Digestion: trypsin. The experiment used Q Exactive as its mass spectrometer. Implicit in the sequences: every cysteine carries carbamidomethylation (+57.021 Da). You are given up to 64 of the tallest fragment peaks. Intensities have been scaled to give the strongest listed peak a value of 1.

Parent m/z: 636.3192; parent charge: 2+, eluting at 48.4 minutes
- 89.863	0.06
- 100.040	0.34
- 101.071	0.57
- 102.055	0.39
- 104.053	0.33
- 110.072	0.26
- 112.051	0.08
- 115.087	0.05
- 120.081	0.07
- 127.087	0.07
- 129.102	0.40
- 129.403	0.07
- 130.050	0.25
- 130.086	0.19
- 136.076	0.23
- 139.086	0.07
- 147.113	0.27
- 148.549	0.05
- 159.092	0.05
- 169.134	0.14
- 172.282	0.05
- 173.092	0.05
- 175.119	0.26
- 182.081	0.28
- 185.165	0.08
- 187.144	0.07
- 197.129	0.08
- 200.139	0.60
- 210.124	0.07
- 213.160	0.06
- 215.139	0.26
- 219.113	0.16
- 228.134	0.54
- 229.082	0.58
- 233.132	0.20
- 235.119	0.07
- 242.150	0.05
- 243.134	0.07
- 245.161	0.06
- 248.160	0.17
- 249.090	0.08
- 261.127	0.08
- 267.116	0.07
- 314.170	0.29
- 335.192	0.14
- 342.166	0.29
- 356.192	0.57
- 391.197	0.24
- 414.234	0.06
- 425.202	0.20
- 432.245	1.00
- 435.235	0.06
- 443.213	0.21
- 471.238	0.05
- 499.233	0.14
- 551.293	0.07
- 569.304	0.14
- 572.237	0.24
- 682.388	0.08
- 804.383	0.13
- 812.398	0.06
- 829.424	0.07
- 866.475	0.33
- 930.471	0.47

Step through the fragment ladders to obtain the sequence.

The precursor at m/z 636.3192, charge 2+, has a neutral mass of 1270.624 Da.

We read the y series from the C-terminus, starting from water plus a proton (19.018):
y1 147.113: +128.095 = K
y2 248.160: +101.047 = T
y3 335.192: +87.032 = S
y4 432.245: +97.053 = P
y5 569.304: +137.059 = H
y6 682.388: +113.084 = L/I
y7 829.424: +147.036 = M(+15.99)
y8 930.471: +101.047 = T
What is left from the last y ion to MH+: 341.16 = residues not identified by this step

b-ion ladder, read starting at the N-terminus, from a single proton (1.007):
b1 100.040: +99.033 = G with the terminal +42.01
b2 229.082: +129.042 = E
b3 342.166: +113.084 = L/I
b4 443.213: +101.047 = T

For the matched peptide, [Acetyl]-GEITM[Oxidation]LHPSTK, the calculated mass is 1270.623 Da. Caveat: nothing in these steps tells L from I.

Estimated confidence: 0.99
Fragment annotation: 100.040 [b1]; 102.055 [immonium E]; 104.053 [immonium M]; 110.072 [immonium H]; 129.102 [y1-H2O]; 130.086 [y1-NH3]; 147.113 [y1]; 187.144 [int. IT-CO]; 197.129 [int. IT-H2O]; 215.139 [int. IT]; 229.082 [b2]; 233.132 [int. M[Oxidation]L-CO]; 235.119 [int. HP]; 243.134 [int. EI]; 248.160 [y2]; 249.090 [int. TM[Oxidation]]; 261.127 [int. M[Oxidation]L]; 314.170 [a3]; 335.192 [y3]; 342.166 [b3]; 414.234 [y4-H2O]; 425.202 [b4-H2O]; 432.245 [y4]; 435.235 [int. LHPS]; 443.213 [b4]; 499.233 [int. TM[Oxidation]LH]; 551.293 [y5-H2O]; 569.304 [y5]; 572.237 [b5-H2O]; 682.388 [y6]; 812.398 [y7-NH3]; 829.424 [y7]; 866.475 [y8-CH4SO]; 930.471 [y8]